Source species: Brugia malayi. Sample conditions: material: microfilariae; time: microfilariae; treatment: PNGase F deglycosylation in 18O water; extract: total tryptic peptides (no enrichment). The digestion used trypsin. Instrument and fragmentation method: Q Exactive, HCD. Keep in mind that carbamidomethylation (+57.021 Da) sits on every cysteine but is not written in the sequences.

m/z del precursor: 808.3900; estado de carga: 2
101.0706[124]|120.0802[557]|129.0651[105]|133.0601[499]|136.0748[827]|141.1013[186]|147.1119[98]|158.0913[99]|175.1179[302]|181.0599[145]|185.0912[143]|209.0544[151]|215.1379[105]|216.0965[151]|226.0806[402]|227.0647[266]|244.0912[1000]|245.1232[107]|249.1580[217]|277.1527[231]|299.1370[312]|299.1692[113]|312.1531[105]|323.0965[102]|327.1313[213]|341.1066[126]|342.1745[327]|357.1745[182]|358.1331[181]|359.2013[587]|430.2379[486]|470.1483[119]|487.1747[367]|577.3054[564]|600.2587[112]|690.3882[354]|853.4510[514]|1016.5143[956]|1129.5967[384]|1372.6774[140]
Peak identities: 175.1179 y(1); 359.2013 y(3); 430.2379 y(4); 577.3054 y(5); 690.3882 y(6); 853.4510 y(7); 1016.5143 y(8); 1129.5967 y(9); 1372.6774 y(11); 244.0912 b(2); 358.1331 b(3); 487.1747 b(4); 600.2587 b(5); 158.0913 y(1)-NH3; 245.1232 y(2)-NH3; 342.1745 y(3)-NH3; 226.0806 b(2)-H2O; 227.0647 b(2)-NH3; 341.1066 b(3)-NH3; 470.1483 b(4)-NH3; 216.0965 a(2); 185.0912 internal-PS; 249.1580 internal-IY-CO; 277.1527 internal-IY; 299.1370 internal-YY-CO; 327.1313 internal-YY; 357.1745 internal-NEI; 101.0706 imm(Q); 120.0802 imm(F); 136.0748 imm(Y)
Assignment: DQNEIYYLFAPSR
ID confidence: 99%
Formula: C74H106N18O23
Calculated mass: 1614.7678 Da
Precursor mass error: -1.5 ppm
Share of listed intensity explained: 87%
Bonds covered: 10 of 12
Neutral mass: 1614.765 Da
Order taken from the database: D1-Q2, P11-S12